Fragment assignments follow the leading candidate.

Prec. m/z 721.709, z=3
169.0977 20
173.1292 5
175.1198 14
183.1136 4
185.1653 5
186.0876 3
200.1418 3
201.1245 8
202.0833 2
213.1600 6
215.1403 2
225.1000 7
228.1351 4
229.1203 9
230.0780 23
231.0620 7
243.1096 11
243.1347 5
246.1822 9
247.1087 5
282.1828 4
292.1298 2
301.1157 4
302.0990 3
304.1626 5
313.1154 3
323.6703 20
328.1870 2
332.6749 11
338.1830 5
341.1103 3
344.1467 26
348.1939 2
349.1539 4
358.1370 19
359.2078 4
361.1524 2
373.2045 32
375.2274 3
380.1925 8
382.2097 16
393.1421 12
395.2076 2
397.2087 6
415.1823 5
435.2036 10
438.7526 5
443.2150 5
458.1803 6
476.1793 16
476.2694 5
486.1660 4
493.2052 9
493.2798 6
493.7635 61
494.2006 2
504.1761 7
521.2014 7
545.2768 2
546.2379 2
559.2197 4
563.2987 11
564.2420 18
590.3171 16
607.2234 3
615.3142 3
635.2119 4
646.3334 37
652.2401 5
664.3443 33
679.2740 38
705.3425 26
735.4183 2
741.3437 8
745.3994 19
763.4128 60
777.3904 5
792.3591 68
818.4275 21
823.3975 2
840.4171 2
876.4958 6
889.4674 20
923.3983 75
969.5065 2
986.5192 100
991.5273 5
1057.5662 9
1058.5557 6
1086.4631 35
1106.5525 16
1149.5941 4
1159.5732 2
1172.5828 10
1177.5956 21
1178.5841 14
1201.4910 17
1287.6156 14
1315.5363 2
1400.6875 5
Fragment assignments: int. PA 169.0977; int. SL-CO 173.1292; int. SL-H2O 183.1136; int. VI-CO 185.1653; int. SL 201.1245; int. DN-CO 202.0833; int. VI 213.1600; b2 225.1000; int. ID 229.1203; int. DN 230.0780; int. DD 231.0620; y2 246.1822; int. PAI 282.1828; int. DDA 302.0990; b7-H2O 2+ 323.6703; int. VID 328.1870; b7 2+ 332.6749; b3 338.1830; int. IDD 344.1467; b8-H2O 2+ 373.2045; y3 375.2274; b8 2+ 382.2097; b4 395.2076; int. PAID 397.2087; int. IDDA 415.1823; b9 2+ 438.7526; int. VIDD 443.2150; y4 476.2694; y9 2+ 493.7635; b6 563.2987; y5 590.3171; b7-H2O 646.3334; b7 664.3443; y6 705.3425; a8 735.4183; b8-H2O 745.3994; b8 763.4128; y7 818.4275; b9 876.4958; y8 889.4674; y9-NH3 969.5065; y9 986.5192; b10 991.5273; y10 1057.5662; b11 1106.5525; a12 1149.5941; b12-H2O 1159.5732; y11 1172.5828; b12 1177.5956; y12 1287.6156; y13 1400.6875
Proposed peptide: HSLGPATVIDDAPAIDNTEVK (very strong)
Modifications: none; Monoisotopic mass: 2162.0855 Da; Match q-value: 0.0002; From protein: transketolase (NEMVEDRAFT_v1g162417, A7RT86); Location: 286-306; Taxon: Nematostella vectensis

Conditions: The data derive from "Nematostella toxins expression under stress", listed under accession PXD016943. Derived from Nematostella vectensis. Sample conditions: material: whole polyps (3 females pooled); strain: North Carolina population; treatment: control (20 °C, normal conditions). Peptides were produced with trypsin as the protease. Fragmentation: HCD; instrument: Q Exactive.